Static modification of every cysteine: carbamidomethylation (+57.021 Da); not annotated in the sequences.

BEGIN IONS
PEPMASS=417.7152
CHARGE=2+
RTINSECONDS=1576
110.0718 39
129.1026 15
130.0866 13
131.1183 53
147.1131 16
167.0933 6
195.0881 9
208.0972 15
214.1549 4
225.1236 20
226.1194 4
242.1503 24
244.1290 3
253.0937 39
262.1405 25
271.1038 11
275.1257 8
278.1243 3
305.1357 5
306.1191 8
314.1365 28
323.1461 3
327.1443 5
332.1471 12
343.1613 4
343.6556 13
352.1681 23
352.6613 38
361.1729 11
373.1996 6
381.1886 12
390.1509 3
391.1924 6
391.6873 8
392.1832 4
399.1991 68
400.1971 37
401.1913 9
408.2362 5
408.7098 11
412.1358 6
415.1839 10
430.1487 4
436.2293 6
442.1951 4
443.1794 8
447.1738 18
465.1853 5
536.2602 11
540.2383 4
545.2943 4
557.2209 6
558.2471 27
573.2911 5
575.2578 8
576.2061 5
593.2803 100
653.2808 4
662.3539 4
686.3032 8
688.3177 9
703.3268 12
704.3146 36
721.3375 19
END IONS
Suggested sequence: LQGHHDK (0.99)
Formula: C35H55N13O11; Theoretical neutral mass: 833.4144 Da; Precursor mass error: +1.7 ppm; Backbone bonds with an ion: 6 of 6; Protein match: WD repeat and FYVE domain-containing protein 1 (WDFY1, Q8IWB7); Position in protein: 238-244; Organism: Homo sapiens; Measured neutral mass: 833.416 Da; Order taken from the database: none
Interpreted peaks:
  593.28 y5
  399.20 y3
  253.09 internal-HD
  110.07 Imm-H
  352.66 y6-NH3²⁺
  704.31 y6-NH3
  262.14 y2
  242.15 b2
  352.17 y6-H2O²⁺
  225.12 b2-NH3
  721.34 y6
  447.17 internal-GHHD
  147.11 y1
  129.10 y1-H2O
  130.09 y1-NH3
  381.19 y3-H2O
  332.15 internal-GHH
  703.33 y6-H2O
  536.26 y4
  408.71 parent-H2O²⁺
  361.17 y6²⁺
  195.09 internal-GH
  688.32 b6
  275.13 internal-HH
  436.23 b4
  167.09 internal-GH-CO
  573.29 b5
  408.24 a4
  545.29 a5
  214.15 a2
  323.15 internal-QGH
  390.15 internal-HHD
  244.13 y2-H2O

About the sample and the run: Sample source (organism): Homo sapiens. The data were collected using HCD fragmentation.